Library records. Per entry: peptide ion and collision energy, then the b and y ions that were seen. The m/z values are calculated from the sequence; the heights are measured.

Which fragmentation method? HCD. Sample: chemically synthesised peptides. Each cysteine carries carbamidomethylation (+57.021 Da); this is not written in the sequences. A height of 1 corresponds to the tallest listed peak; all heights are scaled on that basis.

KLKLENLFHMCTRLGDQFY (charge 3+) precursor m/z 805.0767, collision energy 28
182.081|1.00 [y1]
242.186|0.35 [b2]
329.150|0.32 [y2]
370.281|0.13 [b3]
483.365|0.08 [b4]
562.335|0.40 [b9++]
627.855|0.28 [b10++]
787.848|0.09 [y12++]
839.535|0.08 [b7]
901.411|0.09 [y14++]
965.932|0.24 [y15++]
979.011|0.33 [b16++]
986.603|0.13 [b8]
1022.474|0.38 [y16++]
1043.040|0.35 [b17++]
1086.522|0.69 [y17++]
1116.574|0.18 [b18++]
1143.064|0.34 [y18++]
1159.520|0.22 [y9]
1290.561|0.19 [y10]

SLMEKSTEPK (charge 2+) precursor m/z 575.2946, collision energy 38
147.113|0.17 [y1]
201.123|0.51 [b2]
244.166|1.00 [y2]
332.164|0.09 [b3]
345.195|0.03 [y6++]
373.208|0.03 [y3]
409.716|0.02 [y7++]
461.206|0.06 [b4]
474.256|0.07 [y4]
475.237|0.18 [y8++]
531.779|0.05 [y9++]
561.288|0.28 [y5]
589.301|0.02 [b5]
676.333|0.04 [b6]
689.383|0.31 [y6]
777.381|0.02 [b7]
818.425|0.31 [y7]
906.424|0.05 [b8]
949.466|0.40 [y8]
1062.550|0.01 [y9]

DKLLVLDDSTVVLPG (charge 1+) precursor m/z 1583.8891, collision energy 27
569.366|0.04 [b5]
682.450|0.07 [b6]
797.477|0.06 [b7]
912.504|0.08 [b8]
1100.583|0.08 [b10]
1199.652|0.35 [b11]
1298.720|0.56 [b12]
1411.804|1.00 [b13]

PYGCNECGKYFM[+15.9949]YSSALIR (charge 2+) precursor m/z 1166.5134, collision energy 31
175.119|0.91 [y1]
261.123|0.23 [b2]
288.203|0.26 [y2]
318.145|0.27 [b3]
401.287|0.27 [y3]
472.324|0.23 [y4]
478.175|0.38 [b4]
559.356|0.33 [y5]
592.218|0.26 [b5]
646.388|0.62 [y6]
721.261|0.62 [b6]
806.387|0.04 [y13++]
809.452|0.63 [y7]
881.292|0.30 [b7]
927.929|0.13 [y15++]
938.313|0.07 [b8]
956.487|0.28 [y8]
966.373|0.03 [b16++]
1007.945|0.18 [y16++]
1036.455|1.00 [y17++]
1066.408|0.70 [b9]
1103.555|0.57 [y9]
1117.987|0.44 [y18++]
1229.471|0.28 [b10]
1266.619|0.73 [y10]
1376.540|0.26 [b11]
1394.714|0.13 [y11]
1451.735|0.30 [y12]
1523.575|0.05 [b12]
1611.766|0.25 [y13]
1740.808|0.10 [y14]
1854.851|0.07 [y15]

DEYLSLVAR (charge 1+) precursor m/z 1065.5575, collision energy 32
175.119|0.47 [y1]
245.077|0.23 [b2]
246.156|0.08 [y2]
345.224|0.07 [y3]
408.140|0.57 [b3]
458.309|0.07 [y4]
521.224|0.24 [b4]
545.341|0.08 [y5]
608.256|0.28 [b5]
658.425|0.05 [y6]
721.340|0.09 [b6]
820.409|0.07 [b7]
821.488|0.46 [y7]
891.446|0.01 [b8]
950.531|1.00 [y8]

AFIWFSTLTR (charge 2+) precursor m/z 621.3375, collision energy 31
175.119|0.03 [y1]
219.113|0.44 [b2]
276.167|0.02 [y2]
332.197|0.16 [b3]
389.251|0.03 [y3]
455.743|0.03 [y7++]
490.298|0.08 [y4]
512.285|0.01 [y8++]
518.276|0.06 [b4]
577.330|0.33 [y5]
665.345|0.02 [b5]
724.399|0.77 [y6]
910.478|1.00 [y7]
1023.562|0.23 [y8]

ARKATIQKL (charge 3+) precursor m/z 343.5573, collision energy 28
132.102|0.81 [y1]
214.142|0.53 [b4++]
260.197|1.00 [y2]
356.240|0.39 [b3]
388.255|0.39 [y3]
427.278|0.65 [b4]
449.285|0.65 [b8++]
528.325|0.62 [b5]
769.468|0.79 [b7]